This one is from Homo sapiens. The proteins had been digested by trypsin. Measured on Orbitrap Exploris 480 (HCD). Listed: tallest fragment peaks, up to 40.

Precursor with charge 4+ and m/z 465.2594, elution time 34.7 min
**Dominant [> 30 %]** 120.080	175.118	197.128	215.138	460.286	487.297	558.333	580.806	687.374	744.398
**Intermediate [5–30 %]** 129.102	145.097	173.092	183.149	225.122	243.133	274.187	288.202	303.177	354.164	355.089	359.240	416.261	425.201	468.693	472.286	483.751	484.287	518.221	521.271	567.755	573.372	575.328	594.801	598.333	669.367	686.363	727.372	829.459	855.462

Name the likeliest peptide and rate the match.
VRLDNEKEGFPITAIR
Probability: 99%

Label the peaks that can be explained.
175.118	y1
288.202	y2
359.240	y3
460.286	y4
573.372	y5
484.287	b4
598.333	b5
727.372	b6
855.462	b7
521.271	b9++
594.801	b10++
120.080	b2-NH3++
483.751	b8-H2O++